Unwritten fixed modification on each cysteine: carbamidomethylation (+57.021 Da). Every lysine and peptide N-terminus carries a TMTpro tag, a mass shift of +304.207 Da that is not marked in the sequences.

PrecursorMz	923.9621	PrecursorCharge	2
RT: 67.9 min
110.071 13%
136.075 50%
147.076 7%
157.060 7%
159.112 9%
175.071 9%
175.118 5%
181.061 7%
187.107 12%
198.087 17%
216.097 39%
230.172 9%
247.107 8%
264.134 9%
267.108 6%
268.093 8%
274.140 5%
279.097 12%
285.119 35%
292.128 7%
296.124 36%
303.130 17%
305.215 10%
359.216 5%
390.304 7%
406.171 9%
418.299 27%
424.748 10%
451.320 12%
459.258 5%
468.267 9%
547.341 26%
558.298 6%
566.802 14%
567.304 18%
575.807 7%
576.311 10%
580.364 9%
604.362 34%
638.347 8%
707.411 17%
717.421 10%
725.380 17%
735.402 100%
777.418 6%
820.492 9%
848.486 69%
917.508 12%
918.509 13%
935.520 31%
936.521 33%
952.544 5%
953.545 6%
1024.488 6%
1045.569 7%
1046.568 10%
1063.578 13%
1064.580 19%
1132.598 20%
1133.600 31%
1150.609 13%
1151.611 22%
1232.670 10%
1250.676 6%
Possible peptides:
- LEGMLSQSVSSQYN [99%]
Modifications: only the fixed ones | Calculated monoisotopic mass: 1845.9103 Da | Mass error: -0.4 ppm | Bond coverage: 9 of 13 | From protein: Methylosome subunit pICln (CLNS1A, P54105) | Precursor neutral mass: 1845.910 Da | Specificity: one end was not made by the enzyme
Assigned peaks:
m/z 296.124: y2
m/z 418.299: b1
m/z 547.341: b2
m/z 604.362: b3
m/z 735.402: b4
m/z 848.486: b5
m/z 935.520: b6
m/z 1063.578: b7
m/z 1150.609: b8
m/z 279.097: y2-NH3
m/z 406.171: y3-H2O
m/z 917.508: b6-H2O
m/z 1045.569: b7-H2O
m/z 1132.598: b8-H2O
m/z 390.304: a1
m/z 707.411: a4
m/z 820.492: a5
m/z 147.076: internal SS-CO
m/z 157.060: internal SS-H2O
m/z 159.112: internal SV-CO
m/z 175.071: internal SS
m/z 187.107: internal SV
m/z 198.087: internal SQ-H2O
m/z 216.097: internal SQ
m/z 264.134: internal QY-CO
m/z 274.140: internal SVS
m/z 285.119: internal SQS-H2O
m/z 292.128: internal QY
m/z 303.130: internal SQS
m/z 136.075: Y immonium
m/z 305.215: whole tag
m/z 918.509: b6-H2O iso1
m/z 936.521: b6 iso1

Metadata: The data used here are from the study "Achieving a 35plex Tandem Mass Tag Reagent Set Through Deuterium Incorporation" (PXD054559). The sample comes from Homo sapiens. Peptides were produced with trypsin as the protease. The fragments were produced by HCD.